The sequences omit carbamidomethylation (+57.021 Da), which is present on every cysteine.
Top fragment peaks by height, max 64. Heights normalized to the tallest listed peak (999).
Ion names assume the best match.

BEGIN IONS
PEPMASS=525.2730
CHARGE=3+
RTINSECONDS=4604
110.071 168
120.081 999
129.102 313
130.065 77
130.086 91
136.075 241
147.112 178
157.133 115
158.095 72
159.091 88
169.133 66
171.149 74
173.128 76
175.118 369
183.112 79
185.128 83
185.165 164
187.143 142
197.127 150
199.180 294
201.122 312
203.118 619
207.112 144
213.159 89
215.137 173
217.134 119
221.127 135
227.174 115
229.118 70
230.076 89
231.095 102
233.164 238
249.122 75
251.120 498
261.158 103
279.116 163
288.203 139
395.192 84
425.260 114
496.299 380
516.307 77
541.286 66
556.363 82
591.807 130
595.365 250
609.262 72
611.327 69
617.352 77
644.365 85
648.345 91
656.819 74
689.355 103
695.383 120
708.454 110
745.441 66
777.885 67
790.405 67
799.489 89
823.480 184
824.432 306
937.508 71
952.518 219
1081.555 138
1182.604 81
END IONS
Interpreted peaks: y(1) 175.118 | y(2) 288.203 | y(3) 425.260 | y(4) 496.299 | y(5) 595.365 | y(6) 708.454 | y(7) 823.480 | y(8) 952.518 | y(9) 1081.555 | y(9)(2+) 541.286 | y(10) 1182.604 | y(10)(2+) 591.807 | y(11)(2+) 648.345 | b(2) 279.116 | y(1)-NH3 158.095 | a(2) 251.120 | internal-LV-CO 185.165 | internal-LT-CO 187.143 | internal-LT-H2O 197.127 | internal-DL-CO 201.122 | internal-LV 213.159 | internal-LT 215.137 | internal-DL 229.118 | internal-TE 231.095 | H immonium 110.071 | F immonium 120.081
Putative peptide: FMLTEEDLVAHLR (prob. 99%)
Error: +0.1 ppm; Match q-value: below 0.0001; Precursor neutral mass: 1572.797 Da

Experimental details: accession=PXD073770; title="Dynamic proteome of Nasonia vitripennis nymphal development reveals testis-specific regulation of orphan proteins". This one is from Nasonia vitripennis. Proteins were cut into peptides with trypsin. Spectra were acquired on Q Exactive HF.